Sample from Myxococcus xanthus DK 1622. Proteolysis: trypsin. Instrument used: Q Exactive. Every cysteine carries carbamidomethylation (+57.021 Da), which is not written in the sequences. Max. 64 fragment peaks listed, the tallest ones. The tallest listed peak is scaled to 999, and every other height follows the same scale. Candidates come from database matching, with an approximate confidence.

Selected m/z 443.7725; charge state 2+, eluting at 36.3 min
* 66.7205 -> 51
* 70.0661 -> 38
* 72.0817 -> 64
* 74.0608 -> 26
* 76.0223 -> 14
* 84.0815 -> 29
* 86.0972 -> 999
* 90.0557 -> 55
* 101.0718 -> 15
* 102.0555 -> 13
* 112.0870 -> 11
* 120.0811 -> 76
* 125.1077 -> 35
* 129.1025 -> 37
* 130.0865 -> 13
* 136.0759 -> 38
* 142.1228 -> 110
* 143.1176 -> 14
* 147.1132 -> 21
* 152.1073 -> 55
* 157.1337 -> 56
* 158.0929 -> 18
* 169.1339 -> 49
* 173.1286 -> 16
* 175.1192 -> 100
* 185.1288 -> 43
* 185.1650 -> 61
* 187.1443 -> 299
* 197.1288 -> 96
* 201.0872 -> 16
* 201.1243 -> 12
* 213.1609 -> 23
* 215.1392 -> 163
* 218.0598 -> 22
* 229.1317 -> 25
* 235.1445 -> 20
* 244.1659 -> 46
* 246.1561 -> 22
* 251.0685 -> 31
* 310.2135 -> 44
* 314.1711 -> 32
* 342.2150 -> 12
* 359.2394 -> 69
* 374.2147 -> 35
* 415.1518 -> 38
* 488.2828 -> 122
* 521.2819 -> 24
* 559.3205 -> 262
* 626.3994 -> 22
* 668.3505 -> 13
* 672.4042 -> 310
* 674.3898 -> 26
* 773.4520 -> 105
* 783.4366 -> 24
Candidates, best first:
* LTLAELAR | 99%
Chemical formula: C39H71N11O12; Calculated monoisotopic mass: 885.5284 Da; Neutral mass: 885.530 Da; Residues whose order the peaks leave open: none
Annotation:
74.06 imm T
86.10 imm L/I
102.06 imm E
112.09 imm R-NH3
157.13 internal-LA-CO
158.09 y1-NH3
175.12 y1
185.13 internal-LA
187.14 a2
197.13 b2-H2O
201.09 internal-AE
215.14 b2
229.13 y2-NH3
246.16 y2
310.21 b3-H2O
314.17 internal-LAE
342.22 y3-NH3
359.24 y3
488.28 y4
559.32 y5
672.40 y6
773.45 y7